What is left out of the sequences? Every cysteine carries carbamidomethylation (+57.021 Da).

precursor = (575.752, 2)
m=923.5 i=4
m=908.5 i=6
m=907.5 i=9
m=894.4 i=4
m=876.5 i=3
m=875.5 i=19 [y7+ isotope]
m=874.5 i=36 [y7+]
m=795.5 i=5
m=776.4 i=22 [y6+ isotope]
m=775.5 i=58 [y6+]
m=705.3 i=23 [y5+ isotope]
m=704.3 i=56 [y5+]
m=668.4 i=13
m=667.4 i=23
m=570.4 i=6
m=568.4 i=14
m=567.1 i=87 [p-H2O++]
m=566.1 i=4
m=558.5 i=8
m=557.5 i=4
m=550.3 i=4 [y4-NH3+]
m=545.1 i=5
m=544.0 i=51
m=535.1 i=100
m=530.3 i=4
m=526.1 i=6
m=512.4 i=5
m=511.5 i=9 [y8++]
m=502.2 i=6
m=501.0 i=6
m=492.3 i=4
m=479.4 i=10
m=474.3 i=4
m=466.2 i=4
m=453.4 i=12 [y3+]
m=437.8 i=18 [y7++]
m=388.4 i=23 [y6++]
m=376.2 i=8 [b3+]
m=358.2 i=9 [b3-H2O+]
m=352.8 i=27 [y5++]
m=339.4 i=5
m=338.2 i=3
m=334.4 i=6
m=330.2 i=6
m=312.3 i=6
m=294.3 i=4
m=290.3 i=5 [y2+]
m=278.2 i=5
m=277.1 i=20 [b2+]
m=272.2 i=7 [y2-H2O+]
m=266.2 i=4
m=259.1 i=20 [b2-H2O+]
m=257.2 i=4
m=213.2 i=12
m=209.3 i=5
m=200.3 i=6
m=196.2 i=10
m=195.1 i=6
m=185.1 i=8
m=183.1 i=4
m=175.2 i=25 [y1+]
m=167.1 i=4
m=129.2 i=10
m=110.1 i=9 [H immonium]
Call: EM(+15.99)VAHNYDR (confident)
PTMs: oxidation on M2
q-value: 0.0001
From protein: Microsomal triglyceride transfer protein large subunit (MTTP, P55157)
Position in protein: 599-607
Neutral mass: 1149.489 Da
Residues whose order the peaks leave open: H5-N6

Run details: The sample was taken from Homo sapiens. Proteomic profiling of tumor and paired non-tumor liver tissues from patients with early-stage hepatocellular carcinoma, used to define proteomic subtypes with different clinical outcomes and candidate therapeutic targets. Each sample was pre-fractionated and analysed label-free. Cleaved with trypsin. Instrument and fragmentation method: Orbitrap Fusion, HCD. Low-resolution MS/MS; allow 0.5 m/z on fragment masses.